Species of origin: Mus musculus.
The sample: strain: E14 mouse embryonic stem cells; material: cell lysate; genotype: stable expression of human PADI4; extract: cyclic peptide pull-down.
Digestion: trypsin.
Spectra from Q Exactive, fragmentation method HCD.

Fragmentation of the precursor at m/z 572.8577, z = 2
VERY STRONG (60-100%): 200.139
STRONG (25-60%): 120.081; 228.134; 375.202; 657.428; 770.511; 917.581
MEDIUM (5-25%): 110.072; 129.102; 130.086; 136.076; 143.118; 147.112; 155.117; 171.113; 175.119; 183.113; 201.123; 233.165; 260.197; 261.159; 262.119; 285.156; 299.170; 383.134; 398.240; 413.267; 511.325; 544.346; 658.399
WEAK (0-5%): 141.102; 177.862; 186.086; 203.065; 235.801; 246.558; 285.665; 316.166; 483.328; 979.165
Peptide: NLFILGQVIK
Est. probability: 0.99
Modifications: none
Elemental formula: C55H93N13O13
Theoretical neutral mass: 1143.7016 Da
Precursor error: -0.6 ppm
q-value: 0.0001
Protein match: Centromere-associated protein E (Cenpe, Q6RT24)
Protein positions: 261-270
Organism: Mus musculus
Observed mass: 1143.701 Da
Assignments:
  147.112 y1
  260.197 y2
  544.346 y5
  657.428 y6
  770.511 y7
  917.581 y8
  228.134 b2
  375.202 b3
  129.102 y1-H2O
  130.086 y1-NH3
  200.139 a2
  143.118 internal LG-CO
  171.113 internal LG
  186.086 internal GQ
  233.165 internal LF-CO
  261.159 internal LF
  285.156 internal GQV
  299.170 internal LGQ
  398.240 internal LGQV
  120.081 F immonium